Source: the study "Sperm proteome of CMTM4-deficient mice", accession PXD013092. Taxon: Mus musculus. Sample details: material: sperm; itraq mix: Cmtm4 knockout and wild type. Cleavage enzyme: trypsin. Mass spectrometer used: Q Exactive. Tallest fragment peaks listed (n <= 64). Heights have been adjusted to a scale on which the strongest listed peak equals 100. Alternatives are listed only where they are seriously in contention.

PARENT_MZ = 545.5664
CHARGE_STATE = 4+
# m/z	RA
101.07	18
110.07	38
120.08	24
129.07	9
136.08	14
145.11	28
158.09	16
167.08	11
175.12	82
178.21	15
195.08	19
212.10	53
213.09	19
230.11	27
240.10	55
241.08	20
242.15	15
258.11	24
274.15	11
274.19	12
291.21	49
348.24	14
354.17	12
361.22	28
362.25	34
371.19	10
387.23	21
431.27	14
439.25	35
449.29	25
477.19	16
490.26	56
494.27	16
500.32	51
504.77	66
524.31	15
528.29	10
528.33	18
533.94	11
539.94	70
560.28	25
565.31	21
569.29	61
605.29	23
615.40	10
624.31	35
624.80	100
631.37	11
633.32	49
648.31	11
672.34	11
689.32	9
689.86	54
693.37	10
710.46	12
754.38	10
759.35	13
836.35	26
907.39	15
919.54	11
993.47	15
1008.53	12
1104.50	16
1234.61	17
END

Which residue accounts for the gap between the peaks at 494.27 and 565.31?
Gap: 71.04 | Match: alanine (A) | Residue mass: 71.04

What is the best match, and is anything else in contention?
[iTRAQ4plex]-ELLPLIYHHLLQAGYVR - very strong

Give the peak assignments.
101.07	immonium Q
110.07	immonium H
136.08	immonium Y
145.11	intact tag
158.09	y1-NH3
175.12	y1
274.15	b1
274.19	y2
387.23	b2
494.27	y4
500.32	b3
565.31	y5
693.37	y6
710.46	b5
919.54	y8

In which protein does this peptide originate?
Treacle protein (Tcof1, O08784), residues 9 to 25.

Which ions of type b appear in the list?
b1, b2, b3 and b5.

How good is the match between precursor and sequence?
m/z (calc) = 545.5682; error = -3.2 ppm.